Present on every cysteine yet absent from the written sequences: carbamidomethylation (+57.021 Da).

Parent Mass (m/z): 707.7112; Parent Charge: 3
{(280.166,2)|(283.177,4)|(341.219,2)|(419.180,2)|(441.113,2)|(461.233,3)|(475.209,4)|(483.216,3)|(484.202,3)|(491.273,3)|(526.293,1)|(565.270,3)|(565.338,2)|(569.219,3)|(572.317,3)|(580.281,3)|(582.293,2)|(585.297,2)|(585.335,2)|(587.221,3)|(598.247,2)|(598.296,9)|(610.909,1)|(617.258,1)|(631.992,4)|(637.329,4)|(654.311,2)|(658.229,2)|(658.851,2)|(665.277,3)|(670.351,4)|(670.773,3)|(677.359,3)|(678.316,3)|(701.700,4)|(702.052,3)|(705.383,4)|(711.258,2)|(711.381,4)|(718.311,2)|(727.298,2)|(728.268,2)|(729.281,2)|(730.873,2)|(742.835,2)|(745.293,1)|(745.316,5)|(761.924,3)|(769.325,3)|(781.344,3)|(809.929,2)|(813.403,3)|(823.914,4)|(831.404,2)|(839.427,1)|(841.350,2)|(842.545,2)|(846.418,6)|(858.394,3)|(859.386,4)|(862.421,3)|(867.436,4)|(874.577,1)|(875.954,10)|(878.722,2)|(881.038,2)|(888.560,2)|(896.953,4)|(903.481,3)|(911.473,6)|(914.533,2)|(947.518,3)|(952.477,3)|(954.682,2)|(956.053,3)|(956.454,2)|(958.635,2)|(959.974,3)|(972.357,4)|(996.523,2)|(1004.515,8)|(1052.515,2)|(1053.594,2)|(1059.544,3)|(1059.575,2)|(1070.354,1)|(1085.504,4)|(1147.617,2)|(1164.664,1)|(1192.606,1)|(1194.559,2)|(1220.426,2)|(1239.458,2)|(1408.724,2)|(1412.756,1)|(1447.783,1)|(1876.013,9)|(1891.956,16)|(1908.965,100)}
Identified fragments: y4 (461.233), y5 (598.296), y6 (711.381), y9++ (526.293), y10 (1164.664), y12 (1408.724), y15++ (875.954), y16++ (911.473), y17 (1908.965), y18++ (1004.515), b17++ (952.477), y5-H2O (580.281), y10-NH3 (1147.617), y14-NH3++ (809.929), y15-NH3++ (867.436), y17-NH3 (1891.956), b6-H2O (582.293), b10-H2O (1052.515), precursor-H2O+++ (701.700), LIN internal (341.219)
Proposed peptides:
1. LVSADNLDELINLLHNEAK, 99%
PTMs: none; Share of listed intensity explained: 48%; Bond coverage: 11 of 18; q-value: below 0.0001; Organism: Flavobacterium johnsoniae

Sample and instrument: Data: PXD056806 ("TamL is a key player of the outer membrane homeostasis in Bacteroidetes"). Sampled organism(s): Flavobacterium johnsoniae. Sample details: medium: CYE medium. Digestion enzyme: trypsin. The spectra were recorded on timsTOF Pro.